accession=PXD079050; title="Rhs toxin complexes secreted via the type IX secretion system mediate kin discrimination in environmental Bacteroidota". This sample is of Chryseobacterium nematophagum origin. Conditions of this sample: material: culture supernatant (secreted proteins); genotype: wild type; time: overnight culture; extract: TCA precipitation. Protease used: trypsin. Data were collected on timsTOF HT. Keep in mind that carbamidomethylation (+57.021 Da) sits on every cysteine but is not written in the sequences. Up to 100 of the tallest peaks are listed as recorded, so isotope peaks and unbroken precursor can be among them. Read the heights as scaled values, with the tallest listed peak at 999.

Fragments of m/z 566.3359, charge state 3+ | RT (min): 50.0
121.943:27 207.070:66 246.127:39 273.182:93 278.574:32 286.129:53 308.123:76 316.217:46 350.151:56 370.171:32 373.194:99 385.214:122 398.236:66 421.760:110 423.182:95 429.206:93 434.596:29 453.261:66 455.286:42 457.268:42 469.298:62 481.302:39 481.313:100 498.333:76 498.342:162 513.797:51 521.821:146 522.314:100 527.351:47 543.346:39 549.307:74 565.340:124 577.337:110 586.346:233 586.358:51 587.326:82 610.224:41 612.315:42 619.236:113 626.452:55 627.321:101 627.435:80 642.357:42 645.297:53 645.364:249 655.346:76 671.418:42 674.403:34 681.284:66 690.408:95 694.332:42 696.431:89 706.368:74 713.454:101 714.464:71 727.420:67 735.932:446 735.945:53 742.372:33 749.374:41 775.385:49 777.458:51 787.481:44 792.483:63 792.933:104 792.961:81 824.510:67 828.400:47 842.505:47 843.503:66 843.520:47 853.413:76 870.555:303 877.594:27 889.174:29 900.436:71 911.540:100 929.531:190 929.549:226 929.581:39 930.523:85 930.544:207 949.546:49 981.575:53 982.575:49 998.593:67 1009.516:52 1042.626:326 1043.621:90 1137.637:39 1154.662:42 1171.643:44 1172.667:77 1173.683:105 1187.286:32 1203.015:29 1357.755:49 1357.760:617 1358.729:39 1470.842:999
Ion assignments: 498.34 (y4), 842.51 (y7 +ESK), 421.76 (y7++), 929.55 (y8 +S), 1042.63 (y9 +L), 521.82 (y9++), 586.35 (y10++ +E), 1357.76 (y11 +W), 1470.84 (y12 +L), 735.93 (y12++), 481.31 (y4-NH3), 696.43 (y6-NH3), 824.51 (y7-H2O), 911.54 (y8-H2O), 1154.66 (y10-NH3), 577.34 (y10-H2O++), 727.42 (y12-NH3++), 930.54 (y8 M+1), 1043.62 (y9 M+1)
Likeliest peptide: IILWELSESKPILR (0.99)
Formula: C80H133N19O21
Explained intensity: 37%
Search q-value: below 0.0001